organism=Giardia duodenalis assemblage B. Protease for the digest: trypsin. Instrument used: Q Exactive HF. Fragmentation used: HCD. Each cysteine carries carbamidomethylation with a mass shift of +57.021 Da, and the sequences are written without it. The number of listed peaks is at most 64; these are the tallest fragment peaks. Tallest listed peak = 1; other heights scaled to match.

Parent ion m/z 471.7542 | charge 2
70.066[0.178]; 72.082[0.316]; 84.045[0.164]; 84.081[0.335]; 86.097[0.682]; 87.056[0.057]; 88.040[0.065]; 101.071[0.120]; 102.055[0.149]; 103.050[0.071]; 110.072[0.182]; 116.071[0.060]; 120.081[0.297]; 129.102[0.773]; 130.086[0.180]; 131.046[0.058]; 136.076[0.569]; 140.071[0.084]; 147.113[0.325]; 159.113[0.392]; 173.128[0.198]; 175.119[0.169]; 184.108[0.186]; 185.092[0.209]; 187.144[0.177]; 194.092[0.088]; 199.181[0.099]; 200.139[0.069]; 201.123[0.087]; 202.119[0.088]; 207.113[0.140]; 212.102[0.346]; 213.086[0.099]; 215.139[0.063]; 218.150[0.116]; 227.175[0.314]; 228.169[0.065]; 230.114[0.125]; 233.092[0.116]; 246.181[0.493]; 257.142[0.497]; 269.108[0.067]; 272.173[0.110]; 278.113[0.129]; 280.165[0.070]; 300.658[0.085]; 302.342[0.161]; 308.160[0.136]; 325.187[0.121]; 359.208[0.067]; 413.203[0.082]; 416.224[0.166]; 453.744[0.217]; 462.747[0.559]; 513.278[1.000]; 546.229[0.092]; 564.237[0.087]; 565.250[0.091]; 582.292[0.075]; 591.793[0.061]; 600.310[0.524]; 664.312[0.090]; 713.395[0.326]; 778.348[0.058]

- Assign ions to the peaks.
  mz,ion
70.066,imm. P
84.045,imm. Q-NH3
86.097,imm. L/I
101.071,a(1)
173.128,LS-CO internal
175.119,y(1)
185.092,SP internal
187.144,TL-CO internal
201.123,LS internal
202.119,a(2)
212.102,b(2)-H2O
213.086,b(2)-NH3
215.139,TL internal
230.114,b(2)
257.142,y(5)^2
272.173,y(2)
300.658,y(6)^2
325.187,b(3)-H2O
359.208,y(3)
413.203,b(4)-NH3
416.224,y(4)
462.747,parent-H2O^2
513.278,y(5)
600.310,y(6)
713.395,y(7)

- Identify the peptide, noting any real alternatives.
    QTLSPGSPR | 99%

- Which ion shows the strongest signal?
  That peak, m/z 513.278, is y(5): the last 5 residues (PGSPR), charge 1+.

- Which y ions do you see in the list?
  y1, y2, y3, y4, y5, y6 and y7.